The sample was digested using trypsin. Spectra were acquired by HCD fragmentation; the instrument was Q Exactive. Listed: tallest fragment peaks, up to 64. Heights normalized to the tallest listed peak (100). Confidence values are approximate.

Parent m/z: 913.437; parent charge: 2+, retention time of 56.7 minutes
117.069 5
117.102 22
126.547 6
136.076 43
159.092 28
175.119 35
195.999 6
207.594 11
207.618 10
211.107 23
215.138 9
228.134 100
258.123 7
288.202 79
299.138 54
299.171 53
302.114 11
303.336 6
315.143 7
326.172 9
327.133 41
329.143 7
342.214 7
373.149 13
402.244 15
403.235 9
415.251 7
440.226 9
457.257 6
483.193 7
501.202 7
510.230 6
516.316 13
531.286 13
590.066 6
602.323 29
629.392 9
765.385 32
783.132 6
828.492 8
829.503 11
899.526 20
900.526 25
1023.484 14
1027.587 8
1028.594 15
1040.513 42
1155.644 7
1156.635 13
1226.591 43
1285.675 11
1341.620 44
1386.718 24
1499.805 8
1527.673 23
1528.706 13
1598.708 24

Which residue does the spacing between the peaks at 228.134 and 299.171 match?
The peaks are 71.037 apart, matching alanine (A) with residue mass 71.037.

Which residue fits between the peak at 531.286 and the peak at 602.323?
The residue mass of alanine (A) is 71.037, which matches the gap of 71.037.

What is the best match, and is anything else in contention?
VQAWDWQFYAEQVR, very strong, 99%

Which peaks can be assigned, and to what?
[(228.134, "b2"), (299.171, "b3"), (1341.620, "y10"), (136.076, "immonium Y"), (1226.591, "y9"), (1040.513, "y8"), (175.119, "y1"), (765.385, "y6"), (602.323, "y5"), (159.092, "immonium W"), (211.107, "b2-17"), (402.244, "y3"), (1023.484, "y8-17"), (373.149, "internal-AWD"), (531.286, "y4"), (302.114, "internal-WD"), (315.143, "internal-WQ"), (258.123, "internal-AW"), (329.143, "internal-AEQ"), (510.230, "internal-QFYA")]

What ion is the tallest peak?
m/z 228.134 is identified as b2, representing the first 2 residues (VQ), charge 1+.

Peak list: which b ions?
b2 and b3.

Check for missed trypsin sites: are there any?
There are none.

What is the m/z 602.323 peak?
The ion at m/z 602.323 is y5, corresponding to the last 5 residues (AEQVR), charge 1+.